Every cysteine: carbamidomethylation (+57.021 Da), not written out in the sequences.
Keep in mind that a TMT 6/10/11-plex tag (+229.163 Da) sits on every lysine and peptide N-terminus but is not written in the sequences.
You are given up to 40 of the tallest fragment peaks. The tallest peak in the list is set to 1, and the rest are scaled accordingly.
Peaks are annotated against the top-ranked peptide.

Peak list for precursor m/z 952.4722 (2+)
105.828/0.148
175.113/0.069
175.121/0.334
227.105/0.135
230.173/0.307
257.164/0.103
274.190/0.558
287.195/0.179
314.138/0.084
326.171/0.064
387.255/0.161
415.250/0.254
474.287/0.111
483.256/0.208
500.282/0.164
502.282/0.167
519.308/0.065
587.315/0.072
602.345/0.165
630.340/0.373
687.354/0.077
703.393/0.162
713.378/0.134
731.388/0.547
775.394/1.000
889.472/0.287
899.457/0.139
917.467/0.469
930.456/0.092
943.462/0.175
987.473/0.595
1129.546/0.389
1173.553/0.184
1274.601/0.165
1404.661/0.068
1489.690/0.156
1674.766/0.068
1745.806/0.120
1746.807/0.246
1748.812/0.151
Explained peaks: 175.121: y1, 257.164: y2-17, 274.190: y2, 287.195: b1, 326.171: internal-PEV, 387.255: a2, 415.250: b2, 474.287: a3, 483.256: y4-17, 500.282: y4, 502.282: b3, 587.315: y5, 602.345: a4, 630.340: b4, 703.393: a5, 713.378: b5-18, 731.388: b5, 775.394: y7, 889.472: a6, 899.457: b6-18, 917.467: b6, 943.462: precursor-18^2, 987.473: y9, 1129.546: b8, 1173.553: y10, 1274.601: y11, 1404.661: b11, 1489.690: y13
Likeliest peptide: GQSQTWPDTSSPEVR
Probability correct: 99%
Mods: only the fixed ones; Formula: C78[13C]4H127N22[15N]O29; Mass error: +1.3 ppm; Matched intensity: 83%; Bond coverage: 11 of 14; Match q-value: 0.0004; Source protein: Serine/arginine repetitive matrix 2 (Srrm2, A0A8I6A2Y2); Position in protein: 1030-1044; Order not fixed by the main ion series: P7-D8, T9-S10, P12-E13

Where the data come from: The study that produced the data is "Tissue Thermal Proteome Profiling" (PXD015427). Sample species: Rattus norvegicus. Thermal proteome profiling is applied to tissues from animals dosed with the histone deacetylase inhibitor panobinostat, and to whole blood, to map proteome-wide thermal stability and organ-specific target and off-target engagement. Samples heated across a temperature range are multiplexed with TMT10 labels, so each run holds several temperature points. Protease: trypsin. Note that the data were acquired on Q Exactive with HCD fragmentation.